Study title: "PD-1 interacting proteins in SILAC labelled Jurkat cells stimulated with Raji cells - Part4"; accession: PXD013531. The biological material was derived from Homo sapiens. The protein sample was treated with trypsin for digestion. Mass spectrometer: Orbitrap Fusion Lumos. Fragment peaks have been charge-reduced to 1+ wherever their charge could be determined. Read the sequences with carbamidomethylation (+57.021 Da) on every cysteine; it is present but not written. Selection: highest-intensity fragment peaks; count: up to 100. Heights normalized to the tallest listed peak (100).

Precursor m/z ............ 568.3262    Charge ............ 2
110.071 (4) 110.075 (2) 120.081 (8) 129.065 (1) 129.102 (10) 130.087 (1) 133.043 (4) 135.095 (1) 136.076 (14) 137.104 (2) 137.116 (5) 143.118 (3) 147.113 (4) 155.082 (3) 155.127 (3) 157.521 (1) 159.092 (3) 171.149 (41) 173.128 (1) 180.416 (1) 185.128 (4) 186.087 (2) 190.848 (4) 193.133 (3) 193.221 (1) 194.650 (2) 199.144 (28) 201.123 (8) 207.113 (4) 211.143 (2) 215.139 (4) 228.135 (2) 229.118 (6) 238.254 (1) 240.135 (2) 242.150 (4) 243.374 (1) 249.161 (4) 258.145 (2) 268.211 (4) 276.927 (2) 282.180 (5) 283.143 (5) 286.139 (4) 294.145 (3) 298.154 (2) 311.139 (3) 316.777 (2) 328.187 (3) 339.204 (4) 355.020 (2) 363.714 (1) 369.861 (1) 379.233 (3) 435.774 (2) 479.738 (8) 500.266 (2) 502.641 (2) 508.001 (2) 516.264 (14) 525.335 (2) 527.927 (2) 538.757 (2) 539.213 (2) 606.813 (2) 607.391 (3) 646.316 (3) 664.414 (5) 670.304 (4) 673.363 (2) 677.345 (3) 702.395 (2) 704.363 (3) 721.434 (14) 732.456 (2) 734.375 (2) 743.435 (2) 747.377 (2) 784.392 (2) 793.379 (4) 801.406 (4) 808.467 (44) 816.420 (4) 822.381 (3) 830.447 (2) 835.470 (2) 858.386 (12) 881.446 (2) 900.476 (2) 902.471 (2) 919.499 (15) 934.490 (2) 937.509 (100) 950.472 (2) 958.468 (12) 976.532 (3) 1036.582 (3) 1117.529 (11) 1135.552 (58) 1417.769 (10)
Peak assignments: 137.12 (y1-H2O), 155.08 (internal-GP), 155.13 (y1), 171.15 (a2), 199.14 (b2), 201.12 (internal-VE-CO), 229.12 (internal-VE), 268.21 (y2), 328.19 (b3), 607.39 (y5), 664.41 (y6), 721.43 (y7), 808.47 (y8), 919.50 (y9-H2O), 937.51 (y9), 1036.58 (y10)
Candidate: VVESGGPEILK[+8.0142] 99%
Mods: a heavy SILAC label on K11
Elemental formula: C44[13C]6H86N10[15N]2O17
Theoretical neutral mass: 1134.6376 Da
Precursor error: +0.2 ppm
Bonds covered: 8 of 10
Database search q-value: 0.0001
Species: Homo sapiens
Precursor neutral mass: 1134.638 Da
Stretches of unproven order: P7-I9